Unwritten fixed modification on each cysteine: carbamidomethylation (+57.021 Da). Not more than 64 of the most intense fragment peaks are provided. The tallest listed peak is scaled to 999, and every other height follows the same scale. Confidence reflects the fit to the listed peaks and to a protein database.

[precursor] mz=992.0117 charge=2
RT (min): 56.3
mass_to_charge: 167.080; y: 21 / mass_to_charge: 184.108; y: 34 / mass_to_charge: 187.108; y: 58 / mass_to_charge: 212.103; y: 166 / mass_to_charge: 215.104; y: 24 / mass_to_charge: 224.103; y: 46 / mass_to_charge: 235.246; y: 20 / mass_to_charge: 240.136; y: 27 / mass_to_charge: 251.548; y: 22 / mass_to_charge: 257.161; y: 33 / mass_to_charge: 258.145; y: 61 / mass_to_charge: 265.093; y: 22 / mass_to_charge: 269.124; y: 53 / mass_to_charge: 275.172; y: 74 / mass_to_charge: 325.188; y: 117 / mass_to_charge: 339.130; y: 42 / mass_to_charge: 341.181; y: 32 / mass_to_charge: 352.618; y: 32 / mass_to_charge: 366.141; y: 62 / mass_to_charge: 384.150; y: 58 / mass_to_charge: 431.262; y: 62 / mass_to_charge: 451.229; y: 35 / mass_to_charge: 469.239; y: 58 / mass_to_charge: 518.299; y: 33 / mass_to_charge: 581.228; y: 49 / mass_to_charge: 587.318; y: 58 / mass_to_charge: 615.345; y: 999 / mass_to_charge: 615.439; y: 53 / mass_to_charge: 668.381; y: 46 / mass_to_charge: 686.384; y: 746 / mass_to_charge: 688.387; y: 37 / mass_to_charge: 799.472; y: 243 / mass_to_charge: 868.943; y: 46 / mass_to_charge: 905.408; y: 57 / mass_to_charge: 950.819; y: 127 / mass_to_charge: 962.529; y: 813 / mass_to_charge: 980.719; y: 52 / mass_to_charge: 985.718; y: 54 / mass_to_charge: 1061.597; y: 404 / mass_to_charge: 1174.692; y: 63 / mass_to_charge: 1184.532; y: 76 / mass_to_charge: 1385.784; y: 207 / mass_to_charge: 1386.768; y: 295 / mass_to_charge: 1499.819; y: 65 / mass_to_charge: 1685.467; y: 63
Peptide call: DVDGPNPNLVYIAPSGVQK [0.99]
Mods: none
Monoisotopic mass: 1982.0109 Da
Explained intensity: 80%
Bond coverage: 12 of 18
From protein: Methylthioribulose-1-phosphate dehydratase (MDE1, Q5AG73)
Residues: 64-82
Organism: Candida albicans
Residues the ladder does not order: D1-V2, D3-P5, P7-N8, G16-V17, Q18-K19
Ion assignments: PN-CO internal at 184.108, a2 at 187.108, PN internal at 212.103, b2 at 215.104, y2-H2O at 257.161, y2-NH3 at 258.145, GPN internal at 269.124, y2 at 275.172, PNL internal at 325.188, PSGV internal at 341.181, DGPN internal at 384.150, y4 at 431.262, PSGVQ internal at 469.239, y5 at 518.299, b6-NH3 at 581.228, PNLVY internal at 587.318, y6 at 615.345, y7-H2O at 668.381, y7 at 686.384, y8 at 799.472, b9-NH3 at 905.408, y9 at 962.529, y10 at 1061.597, y11 at 1174.692, y13 at 1385.784, y14 at 1499.819

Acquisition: Derived from Candida albicans. For digestion, trypsin was used. The mass spectrometer used for acquisition was Q Exactive.